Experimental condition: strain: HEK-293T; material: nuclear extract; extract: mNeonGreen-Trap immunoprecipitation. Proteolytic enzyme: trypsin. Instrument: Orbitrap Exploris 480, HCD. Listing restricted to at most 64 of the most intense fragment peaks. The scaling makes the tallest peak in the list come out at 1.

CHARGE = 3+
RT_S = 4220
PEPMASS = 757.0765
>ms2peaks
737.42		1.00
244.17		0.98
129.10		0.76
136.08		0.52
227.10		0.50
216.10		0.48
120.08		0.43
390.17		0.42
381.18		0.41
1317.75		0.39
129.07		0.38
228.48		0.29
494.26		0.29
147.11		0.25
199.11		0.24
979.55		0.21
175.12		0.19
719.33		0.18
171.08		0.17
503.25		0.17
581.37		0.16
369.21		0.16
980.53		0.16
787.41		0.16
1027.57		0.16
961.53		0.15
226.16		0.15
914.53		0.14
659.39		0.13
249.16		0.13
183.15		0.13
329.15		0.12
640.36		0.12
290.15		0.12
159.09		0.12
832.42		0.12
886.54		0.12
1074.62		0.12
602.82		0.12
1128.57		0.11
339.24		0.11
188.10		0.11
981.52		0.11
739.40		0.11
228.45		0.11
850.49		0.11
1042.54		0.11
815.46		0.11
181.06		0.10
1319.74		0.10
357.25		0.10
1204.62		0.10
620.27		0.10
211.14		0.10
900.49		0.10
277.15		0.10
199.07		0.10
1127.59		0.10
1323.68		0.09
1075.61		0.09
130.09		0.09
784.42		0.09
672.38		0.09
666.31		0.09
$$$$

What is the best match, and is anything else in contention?
TNPEYIYAPLKEIPPADIPK
ID confidence: 99%

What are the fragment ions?
129.10 (y1-18), 130.09 (y1-17), 136.08 (immonium Y), 147.11 (y1), 188.10 (a2), 199.07 (b2-17), 216.10 (b2), 226.16 (y2-18), 244.17 (y2), 339.24 (y3-18), 357.25 (y3), 369.21 (y7^2), 381.18 (internal-PPAD), 390.17 (internal-PEY), 494.26 (internal-PPADI), 503.25 (internal-PEYI), 581.37 (internal-PLKEI), 640.36 (y6), 659.39 (y12^2), 666.31 (internal-PEYIY), 737.42 (y7), 850.49 (y8), 914.53 (y16^2), 961.53 (y9-18), 979.55 (y9), 1027.57 (y18^2)